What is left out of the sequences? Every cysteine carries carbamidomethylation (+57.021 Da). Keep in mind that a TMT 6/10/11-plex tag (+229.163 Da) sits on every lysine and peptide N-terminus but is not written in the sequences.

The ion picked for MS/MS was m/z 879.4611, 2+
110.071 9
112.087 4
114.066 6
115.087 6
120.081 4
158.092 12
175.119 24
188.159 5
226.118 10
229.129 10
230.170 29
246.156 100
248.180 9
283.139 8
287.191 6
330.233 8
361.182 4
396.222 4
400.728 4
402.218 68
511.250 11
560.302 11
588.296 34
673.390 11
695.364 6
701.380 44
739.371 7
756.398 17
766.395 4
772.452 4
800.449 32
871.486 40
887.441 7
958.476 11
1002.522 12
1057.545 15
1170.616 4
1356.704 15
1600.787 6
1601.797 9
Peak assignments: 175.119 = y1 +R; 246.156 = y2 +A; 361.182 = y3 +D; 756.398 = y7; 887.441 = y8 +M; 958.476 = y9 +A; 1057.545 = y10 +V; 1356.704 = y12 +WL; 287.191 = b1 +G; 402.218 = b2 +D; 588.296 = b3 +W; 701.380 = b4 +L; 800.449 = b5 +V; 871.486 = b6 +A; 1002.522 = b7 +M; 158.092 = y1-NH3; 229.129 = y2-NH3; 739.371 = y7-NH3; 560.302 = a3; 673.390 = a4; 772.452 = a5; 226.118 = internal-PQ; 283.139 = internal-PQG; 396.222 = internal-PQGL; 511.250 = internal-PQGLD; 112.087 = R-NH3 immonium; 230.170 = intact tag
Rank 1: GDWLVAMPQGLDAR, 99%
Mods: only the fixed ones; Chemical formula: C75[13C]4H125N20[15N]O22S; Mass error: -3.2 ppm; Explained intensity: 87%; Backbone bonds with an ion: 10 of 13; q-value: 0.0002; Order taken from the database: P8-L11

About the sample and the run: Cleaved with trypsin.